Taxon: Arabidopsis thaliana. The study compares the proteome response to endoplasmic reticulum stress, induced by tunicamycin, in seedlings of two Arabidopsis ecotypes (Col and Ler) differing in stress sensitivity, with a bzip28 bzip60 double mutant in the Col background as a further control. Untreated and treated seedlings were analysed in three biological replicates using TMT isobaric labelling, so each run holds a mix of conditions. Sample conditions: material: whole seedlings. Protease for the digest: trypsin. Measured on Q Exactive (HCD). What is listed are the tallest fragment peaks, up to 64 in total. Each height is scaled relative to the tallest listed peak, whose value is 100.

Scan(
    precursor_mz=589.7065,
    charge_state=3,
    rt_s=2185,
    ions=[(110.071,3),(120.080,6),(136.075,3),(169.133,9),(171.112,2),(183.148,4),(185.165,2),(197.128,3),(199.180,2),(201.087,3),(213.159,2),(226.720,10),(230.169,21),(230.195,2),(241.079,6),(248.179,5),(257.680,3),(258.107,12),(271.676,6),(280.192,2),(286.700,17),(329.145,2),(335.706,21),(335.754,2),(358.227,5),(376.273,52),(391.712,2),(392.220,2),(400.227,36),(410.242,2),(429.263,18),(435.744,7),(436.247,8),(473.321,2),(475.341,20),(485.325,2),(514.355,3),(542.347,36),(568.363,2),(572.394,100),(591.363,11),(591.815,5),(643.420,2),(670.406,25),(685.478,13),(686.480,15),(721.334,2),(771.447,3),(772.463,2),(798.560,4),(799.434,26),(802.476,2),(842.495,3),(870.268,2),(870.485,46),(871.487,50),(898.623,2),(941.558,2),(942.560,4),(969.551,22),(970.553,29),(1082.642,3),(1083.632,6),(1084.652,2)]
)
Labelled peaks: internal PV-CO 169.133; internal AV 171.112; internal VI-CO 185.165; internal PV 197.128; internal EA 201.087; internal VI 213.159; tag ion 230.169; internal QE 258.107; y3++ 286.700; internal QEA 329.145; b1 358.227; y1 376.273; b2 429.263; y2 475.341; a3 514.355; b3 542.347; y3 572.394; b4 670.406; y4 685.478; y5 798.560; a6 842.495; b6 870.485; b6 isotope 871.487; a7 941.558; b7 969.551; b8 1082.642
Ranked matches:
1. (tmt)-QALQEAVILPVK(tmt) - confident
PTMs: a TMT 6/10/11-plex tag on the N-terminus and a TMT 6/10/11-plex tag on K12
Bond coverage: 10 of 11
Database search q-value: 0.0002
Source protein: Protein SUPPRESSOR OF K(+) TRANSPORT GROWTH DEFECT 1 (SKD1, Q9ZNT0)
Observed mass: 1766.098 Da